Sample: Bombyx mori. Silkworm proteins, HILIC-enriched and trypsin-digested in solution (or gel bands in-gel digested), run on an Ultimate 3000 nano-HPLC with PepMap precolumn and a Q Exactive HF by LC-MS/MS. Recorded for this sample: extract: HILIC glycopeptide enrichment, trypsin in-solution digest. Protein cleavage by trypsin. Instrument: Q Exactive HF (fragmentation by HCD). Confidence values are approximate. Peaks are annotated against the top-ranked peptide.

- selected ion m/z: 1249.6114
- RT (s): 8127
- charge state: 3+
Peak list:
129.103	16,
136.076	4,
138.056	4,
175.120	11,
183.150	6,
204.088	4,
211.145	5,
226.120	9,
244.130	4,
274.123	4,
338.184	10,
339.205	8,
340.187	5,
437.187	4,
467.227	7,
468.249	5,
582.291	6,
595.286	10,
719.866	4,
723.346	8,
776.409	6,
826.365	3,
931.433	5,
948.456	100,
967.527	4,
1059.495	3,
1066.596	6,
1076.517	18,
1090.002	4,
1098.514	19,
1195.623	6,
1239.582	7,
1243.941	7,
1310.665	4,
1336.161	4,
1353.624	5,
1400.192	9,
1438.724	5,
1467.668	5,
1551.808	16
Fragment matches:
175.120  y1+
338.184  y2+
467.227  y3+
595.286  y4+
723.346  y5+
948.456  y7+
1076.517  y8+
1239.582  y9+
1353.624  y10+
1467.668  y11+
1098.514  y17++
244.130  b2+
967.527  b8+
1066.596  b9+
1310.665  b11+
1438.724  b12+
719.866  b12++
1551.808  b13+
776.409  b13++
1336.161  b22++
1400.192  b23++
931.433  y7-NH3+
1059.495  y8-NH3+
1090.002  y17-NH3++
226.120  b2-H2O+
339.205  b3-H2O+
129.103  a1+
1243.941  p-NH3+++
183.150  LP-CO internal
211.145  LP internal
340.187  PLE internal
468.249  PLEQ internal
582.291  PEQQV internal
136.076  imm Y
Assignment: (cam)-VSLKPEQQVEDQLPLEQNFNNYQPQQQEYR (confidence 50%)